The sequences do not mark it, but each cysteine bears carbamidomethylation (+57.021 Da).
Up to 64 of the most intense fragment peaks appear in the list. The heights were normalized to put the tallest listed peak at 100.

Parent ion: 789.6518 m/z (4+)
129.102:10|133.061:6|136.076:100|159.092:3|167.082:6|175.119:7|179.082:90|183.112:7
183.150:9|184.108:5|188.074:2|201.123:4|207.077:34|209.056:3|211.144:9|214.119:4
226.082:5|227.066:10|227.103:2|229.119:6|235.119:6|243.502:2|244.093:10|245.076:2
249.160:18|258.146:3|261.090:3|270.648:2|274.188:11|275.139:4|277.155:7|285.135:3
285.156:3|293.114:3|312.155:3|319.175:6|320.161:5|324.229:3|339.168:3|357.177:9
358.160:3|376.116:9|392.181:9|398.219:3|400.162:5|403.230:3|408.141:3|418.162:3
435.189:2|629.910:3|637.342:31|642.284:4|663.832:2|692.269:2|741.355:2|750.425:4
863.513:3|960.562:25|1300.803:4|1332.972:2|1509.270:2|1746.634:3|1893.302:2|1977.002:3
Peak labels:
mz,ion
175.119,y1 +R
274.188,y2 +V
403.230,y3 +E
270.648,y4^2+ +H
637.342,y5 +P
319.175,y5^2+
750.425,y6 +L
863.513,y7 +L
960.562,y8 +P
1300.803,y11 +VKL
207.077,b1 +[Carbamyl]-Y
320.161,b2 +L
435.189,b3 +D
179.082,a1
183.150,int. LP-28
201.123,int. LD-28
211.144,int. LP
227.066,int. ED-18
229.119,int. LD
235.119,int. PH
244.093,int. DQ
245.076,int. ED
249.160,int. LY-28
261.090,int. ME
277.155,int. LY
285.135,int. FH
293.114,int. YE
324.229,int. LPL
357.177,int. LDQ
358.160,int. EDL
376.116,int. MED
392.181,int. DLY
398.219,int. FHI
400.162,int. DFH
408.141,int. YED
136.076,immonium Y
Ranked matches: {"[Carbamyl]-YLDQMEDLYEDFHIVKLPLLPHEVR": "very high"}
Mods: carbamylation on the N-terminus; Chemical formula: C145H219N35O42S; Monoisotopic mass: 3154.5798 Da; Precursor mass error: -0.5 ppm; Share of listed intensity explained: 83%; Bond coverage: 12 of 24; Protein: ATPase GET3 (GET3, O43681); Position in protein: 302-326; Taxon: Homo sapiens; Precursor neutral mass: 3154.578 Da; Residues whose order the peaks leave open: Q4-I14, V15-L17

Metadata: Origin (species): Homo sapiens. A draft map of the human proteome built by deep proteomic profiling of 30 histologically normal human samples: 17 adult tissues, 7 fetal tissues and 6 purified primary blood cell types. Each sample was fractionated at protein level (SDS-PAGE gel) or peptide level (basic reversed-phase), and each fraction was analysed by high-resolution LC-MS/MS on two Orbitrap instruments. The sample: clinical group: histologically normal; time: fetal; material: testis; extract: basic reversed-phase peptide fractionation; method: basic reversed-phase fractionation, LTQ Orbitrap Elite; fraction: 13. Digest: trypsin. Fragmentation technique: HCD.